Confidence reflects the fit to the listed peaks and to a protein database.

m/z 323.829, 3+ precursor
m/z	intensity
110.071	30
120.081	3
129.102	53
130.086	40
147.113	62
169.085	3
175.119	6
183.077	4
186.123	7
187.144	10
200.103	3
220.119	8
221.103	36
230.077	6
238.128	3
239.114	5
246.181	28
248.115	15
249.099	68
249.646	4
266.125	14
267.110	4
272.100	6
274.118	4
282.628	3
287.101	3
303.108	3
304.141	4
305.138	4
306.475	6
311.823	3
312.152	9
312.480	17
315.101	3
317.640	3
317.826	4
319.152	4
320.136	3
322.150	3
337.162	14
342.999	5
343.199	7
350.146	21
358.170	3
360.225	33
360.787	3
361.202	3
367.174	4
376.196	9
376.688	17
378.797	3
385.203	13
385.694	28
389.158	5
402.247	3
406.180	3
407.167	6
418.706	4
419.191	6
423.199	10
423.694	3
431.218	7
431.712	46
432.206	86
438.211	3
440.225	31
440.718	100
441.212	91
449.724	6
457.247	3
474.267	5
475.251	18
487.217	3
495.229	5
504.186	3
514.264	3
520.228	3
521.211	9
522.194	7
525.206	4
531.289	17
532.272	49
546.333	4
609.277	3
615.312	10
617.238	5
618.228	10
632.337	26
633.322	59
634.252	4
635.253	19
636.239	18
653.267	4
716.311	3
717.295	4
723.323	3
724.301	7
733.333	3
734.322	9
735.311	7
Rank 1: AQHTGN(deam)NVK
ID confidence: 85%
Competing matches: AQHTGNN(deam)VK (confidence 15%)
The fragments leave the site open.
Molecular formula: C39H64N14O15; Theoretical neutral mass: 968.4676 Da; Matched intensity: 51%; Protein: Xanthine dehydrogenase/oxidase (XDH, P47989); Location: 1284-1292; Organism: Homo sapiens; Residues whose order the peaks leave open: none
Fragment ions for the first candidate: 440.72 -> y8-H2O++, 441.21 -> y8-NH3++, 147.11 -> y1, 633.32 -> y6, 129.10 -> y1-H2O, 532.27 -> y5, 130.09 -> y1-NH3, 360.23 -> y3, 110.07 -> immonium H, 385.69 -> y7++, 246.18 -> y2, 475.25 -> y4, 376.69 -> y7-H2O++, 337.16 -> b3, 266.13 -> int. QH, 615.31 -> y6-H2O, 724.30 -> b7, 343.20 -> y3-NH3, 449.72 -> y8++, 230.08 -> int. N(deam)N, 239.11 -> b5-H2O++, 495.23 -> b5, 317.83 -> prec-H2O+++, 319.15 -> b3-H2O, 183.08 -> b2-NH3, 367.17 -> int. QHT, 438.21 -> b4, 287.10 -> int. GN(deam)N, 238.13 -> y4++, 320.14 -> b3-NH3, 200.10 -> b2, 169.09 -> b3++

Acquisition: Sampled organism(s): Homo sapiens. The proteins underwent trypsin digestion. Fragmentation by HCD.